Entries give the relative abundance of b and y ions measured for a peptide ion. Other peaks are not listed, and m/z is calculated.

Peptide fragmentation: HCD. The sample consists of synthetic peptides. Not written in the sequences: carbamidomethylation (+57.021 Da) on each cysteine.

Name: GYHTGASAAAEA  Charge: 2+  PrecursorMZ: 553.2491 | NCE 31
```
219.098 ... 200 (y2)
290.135 ... 71 (y3)
358.151 ... 86 (b3)
373.167 ... 100 (b8(2+))
408.685 ... 286 (b9(2+))
444.204 ... 86 (b10(2+))
459.199 ... 114 (b4)
587.257 ... 200 (b6)
674.289 ... 114 (b7)
745.326 ... 343 (b8)
816.363 ... 1000 (b9)
887.401 ... 857 (b10)
1016.443 ... 57 (b11)
```

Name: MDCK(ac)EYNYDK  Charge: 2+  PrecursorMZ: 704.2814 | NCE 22
```
147.113 ... 80 (y1)
247.075 ... 140 (b2)
262.140 ... 200 (y2)
407.105 ... 170 (b3)
425.203 ... 170 (y3)
501.232 ... 10 (y7(2+))
539.246 ... 240 (y4)
577.211 ... 150 (b4)
581.248 ... 1000 (y8(2+))
638.761 ... 310 (y9(2+))
702.309 ... 380 (y5)
706.253 ... 200 (b5)
831.352 ... 400 (y6)
869.317 ... 100 (b6)
983.360 ... 60 (b7)
1001.457 ... 270 (y7)
1146.423 ... 80 (b8)
1161.488 ... 200 (y8)
1261.450 ... 50 (b9)
1276.515 ... 180 (y9)
```

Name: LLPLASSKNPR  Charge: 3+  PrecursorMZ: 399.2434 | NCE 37
```
175.119 ... 190 (y1)
227.175 ... 90 (b2)
257.658 ... 30 (y4(2+))
272.172 ... 360 (y2)
301.174 ... 60 (y5(2+))
344.690 ... 150 (y6(2+))
380.209 ... 180 (y7(2+))
386.215 ... 250 (y3)
436.751 ... 100 (y8(2+))
485.277 ... 60 (y9(2+))
514.310 ... 120 (y4)
601.342 ... 260 (y5)
688.374 ... 550 (y6)
759.411 ... 1000 (y7)
872.495 ... 360 (y8)
```

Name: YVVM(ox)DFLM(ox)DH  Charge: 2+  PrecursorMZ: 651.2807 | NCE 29
```
156.077 ... 100 (y1)
263.139 ... 990 (b2)
271.104 ... 90 (y2)
362.207 ... 170 (b3)
418.139 ... 170 (y3)
470.681 ... 210 (y7(2+))
509.243 ... 30 (b4)
520.215 ... 840 (y8(2+))
531.223 ... 200 (y4)
569.749 ... 90 (y9(2+))
678.292 ... 270 (y5)
793.319 ... 620 (y6)
940.354 ... 660 (y7)
1039.422 ... 1000 (y8)
1138.491 ... 80 (y9)
```

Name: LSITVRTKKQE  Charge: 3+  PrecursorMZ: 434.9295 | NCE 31
```
148.060 ... 30 (y1)
201.123 ... 130 (b2)
276.119 ... 60 (y2)
404.214 ... 50 (y3)
444.767 ... 30 (y7(2+))
495.291 ... 240 (y8(2+))
551.833 ... 450 (y9(2+))
595.349 ... 1000 (y10(2+))
888.526 ... 20 (y7)
989.574 ... 40 (y8)
```